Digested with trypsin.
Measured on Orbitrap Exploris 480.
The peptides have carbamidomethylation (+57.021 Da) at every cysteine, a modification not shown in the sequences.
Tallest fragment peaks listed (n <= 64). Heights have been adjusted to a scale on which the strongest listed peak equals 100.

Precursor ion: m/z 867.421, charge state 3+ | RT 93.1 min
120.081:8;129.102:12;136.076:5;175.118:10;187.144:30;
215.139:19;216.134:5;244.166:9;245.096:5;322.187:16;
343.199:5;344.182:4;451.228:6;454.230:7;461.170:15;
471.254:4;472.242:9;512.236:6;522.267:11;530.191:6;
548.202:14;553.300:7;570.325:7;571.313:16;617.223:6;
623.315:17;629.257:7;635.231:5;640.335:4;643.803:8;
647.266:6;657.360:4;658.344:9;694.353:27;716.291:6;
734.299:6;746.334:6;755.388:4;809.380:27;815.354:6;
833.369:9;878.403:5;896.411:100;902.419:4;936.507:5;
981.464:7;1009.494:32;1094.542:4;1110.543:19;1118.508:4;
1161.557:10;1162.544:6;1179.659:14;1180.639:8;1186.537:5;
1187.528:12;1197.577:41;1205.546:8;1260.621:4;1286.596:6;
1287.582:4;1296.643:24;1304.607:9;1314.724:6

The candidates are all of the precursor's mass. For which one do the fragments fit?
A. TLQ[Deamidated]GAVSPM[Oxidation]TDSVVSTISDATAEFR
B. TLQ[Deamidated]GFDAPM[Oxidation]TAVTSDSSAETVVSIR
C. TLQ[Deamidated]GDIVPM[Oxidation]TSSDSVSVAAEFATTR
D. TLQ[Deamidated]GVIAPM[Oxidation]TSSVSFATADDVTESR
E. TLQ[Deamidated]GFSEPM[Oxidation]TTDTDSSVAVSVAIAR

A, that is, TLQ[Deamidated]GAVSPM[Oxidation]TDSVVSTISDATAEFR.

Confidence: good, 90%
Annotated peaks:
mz,ion
120.081,F immonium
175.118,y1+
187.144,a2+
215.139,b2+
245.096,internal PM[Oxidation]
322.187,y2+
344.182,b3+
451.228,y3+
454.230,b5-H2O+
461.170,internal PM[Oxidation]TD
472.242,b5+
522.267,y4+
548.202,internal PM[Oxidation]TDS
553.300,b6-H2O+
571.313,b6+
623.315,y5+
640.335,b7-H2O+
658.344,b7+
694.353,y6+
755.388,b8+
809.380,y7+
878.403,y8-H2O+
896.411,y8+
1009.494,y9+
1110.543,y10+
1118.508,b11+
1187.528,b12-H2O+
1197.577,y11+
1205.546,b12+
1286.596,b13-H2O+
1287.582,b13-NH3+
1296.643,y12+
1304.607,b13+